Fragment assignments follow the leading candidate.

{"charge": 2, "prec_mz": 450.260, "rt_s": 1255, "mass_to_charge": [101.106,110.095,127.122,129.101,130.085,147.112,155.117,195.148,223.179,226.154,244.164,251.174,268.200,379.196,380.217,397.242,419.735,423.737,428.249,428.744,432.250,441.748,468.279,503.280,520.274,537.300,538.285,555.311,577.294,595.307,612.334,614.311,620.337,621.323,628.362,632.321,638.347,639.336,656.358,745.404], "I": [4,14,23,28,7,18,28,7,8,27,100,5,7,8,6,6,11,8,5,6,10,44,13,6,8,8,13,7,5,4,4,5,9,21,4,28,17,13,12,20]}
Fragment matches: y1+ +K at 147.112, y2+ +P at 244.164, y5+ +AST at 503.280, y6+ +E at 632.321, y7+ +L at 745.404, b1+ +(+26.02)-K at 155.117, b2+ +L at 268.200, b3+ +E at 397.242, b4+ +A at 468.279, b5+ +S at 555.311, b6+ +T at 656.358, y1-H2O+ at 129.101, y1-NH3+ at 130.085, y2-H2O+ at 226.154, y6-H2O+ at 614.311, b2-NH3+ at 251.174, b3-NH3+ at 380.217, b5-H2O+ at 537.300, b5-NH3+ at 538.285, b6-H2O+ at 638.347, b6-NH3+ at 639.336, a1+ at 127.122, a6+ at 628.362, precursor-NH3++ at 441.748, imm K at 101.106
Ranked matches:
#1 (+26.02)-KLEASTPK 90%
PTMs: an acetaldehyde adduct on the N-terminus; Calculated monoisotopic mass: 898.5124 Da; Share of listed intensity explained: 78%; Cleavages seen: 7 of 7; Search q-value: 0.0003; Source protein: Candidate alpha,alpha-trehalase Glycoside hydrolase family 37 (Fjoh_1262, A5FKH1); Location: 139-146; Protein's organism: Flavobacterium johnsoniae

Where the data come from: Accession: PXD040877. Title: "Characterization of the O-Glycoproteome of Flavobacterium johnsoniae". The biological source of the sample is Flavobacterium johnsoniae UW101. The sample: strain: UW101; material: soluble fraction; extract: SDS-PAGE gel bands, trypsin digest. Enzymatic digestion was performed using trypsin. Recorded on Orbitrap Fusion Lumos.